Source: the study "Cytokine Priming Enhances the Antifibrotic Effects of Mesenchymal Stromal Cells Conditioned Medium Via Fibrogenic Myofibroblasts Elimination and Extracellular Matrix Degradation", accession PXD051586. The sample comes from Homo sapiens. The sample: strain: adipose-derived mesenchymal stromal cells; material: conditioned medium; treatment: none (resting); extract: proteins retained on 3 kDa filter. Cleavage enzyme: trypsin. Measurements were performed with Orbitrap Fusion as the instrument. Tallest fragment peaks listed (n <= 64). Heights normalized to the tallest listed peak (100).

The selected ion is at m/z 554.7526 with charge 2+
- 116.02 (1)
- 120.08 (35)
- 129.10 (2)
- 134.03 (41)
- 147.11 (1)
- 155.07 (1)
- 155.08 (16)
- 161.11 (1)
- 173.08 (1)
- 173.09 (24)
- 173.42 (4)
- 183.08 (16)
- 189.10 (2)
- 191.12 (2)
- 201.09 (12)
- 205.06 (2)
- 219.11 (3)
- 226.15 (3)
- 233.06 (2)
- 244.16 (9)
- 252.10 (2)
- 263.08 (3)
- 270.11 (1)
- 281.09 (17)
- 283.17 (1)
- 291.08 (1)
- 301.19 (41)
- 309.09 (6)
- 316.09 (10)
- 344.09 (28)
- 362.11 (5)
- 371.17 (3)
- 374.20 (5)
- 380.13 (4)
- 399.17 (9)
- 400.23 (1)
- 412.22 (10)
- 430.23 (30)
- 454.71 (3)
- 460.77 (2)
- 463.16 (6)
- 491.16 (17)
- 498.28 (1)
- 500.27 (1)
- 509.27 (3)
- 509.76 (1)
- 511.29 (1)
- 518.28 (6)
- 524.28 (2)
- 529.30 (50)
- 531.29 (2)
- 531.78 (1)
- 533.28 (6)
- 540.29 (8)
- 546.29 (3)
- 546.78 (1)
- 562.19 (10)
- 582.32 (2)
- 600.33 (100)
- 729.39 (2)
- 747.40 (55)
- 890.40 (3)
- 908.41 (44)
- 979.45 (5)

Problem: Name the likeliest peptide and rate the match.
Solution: EAC(+58.01)FAVEGPK 99%

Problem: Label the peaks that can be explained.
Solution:
600.33 y6
747.40 y7
529.30 y5
908.41 y8
301.19 y3
120.08 imm. F
430.23 y4
344.09 b3-18
173.09 a2
281.09 C(+58.01)F-28 internal
491.16 b4-18
155.08 GP internal
183.08 b2-18
201.09 b2
412.22 y4-18
562.19 b5-18
244.16 y2
309.09 C(+58.01)F internal
374.20 y7^2+
979.45 y9
380.13 AC(+58.01)F internal
219.11 FA internal
890.40 y8-18
454.71 y8^2+
226.15 y2-18
729.39 y7-18
582.32 y6-18
191.12 FA-28 internal
205.06 AC(+58.01)-28 internal
129.10 y1-18
233.06 AC(+58.01) internal
283.17 y3-18
147.11 y1
511.29 y5-18

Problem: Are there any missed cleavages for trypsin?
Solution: No missed cleavages.

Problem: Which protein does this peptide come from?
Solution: Albumin (ALB, P02769, Bos taurus), residues 588 to 597.

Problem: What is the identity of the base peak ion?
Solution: m/z 600.33: y6, the last 6 residues (AVEGPK), charge 1+.

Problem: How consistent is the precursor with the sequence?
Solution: Expected m/z 554.7526; deviation 0.0 ppm.